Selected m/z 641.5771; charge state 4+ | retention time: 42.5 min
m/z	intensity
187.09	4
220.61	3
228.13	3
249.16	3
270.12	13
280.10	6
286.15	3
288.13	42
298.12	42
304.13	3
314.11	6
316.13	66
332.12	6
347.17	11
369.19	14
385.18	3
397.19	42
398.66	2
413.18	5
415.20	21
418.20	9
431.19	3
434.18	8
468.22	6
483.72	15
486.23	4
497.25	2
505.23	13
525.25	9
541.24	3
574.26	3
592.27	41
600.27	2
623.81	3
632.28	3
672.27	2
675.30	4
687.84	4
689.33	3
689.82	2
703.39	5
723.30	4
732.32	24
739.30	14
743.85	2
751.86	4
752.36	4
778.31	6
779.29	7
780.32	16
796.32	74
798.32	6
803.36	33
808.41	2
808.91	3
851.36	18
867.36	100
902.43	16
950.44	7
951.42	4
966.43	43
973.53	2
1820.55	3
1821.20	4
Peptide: LYKQLDDKDEEINQQSQLVEK [low, 60%]
Neutral mass: 2562.279 Da
Annotated peaks:
249.16  a2
689.33  b11++
703.39  y6
950.44  y16-H2O++

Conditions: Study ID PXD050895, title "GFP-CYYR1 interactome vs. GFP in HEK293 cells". The sample was sourced from Homo sapiens. Sample details: strain: HEK293; material: cell lysate; extract: GFP-Trap affinity pull-down. Enzyme: trypsin. Data were collected with HCD fragmentation on Q Exactive HF-X.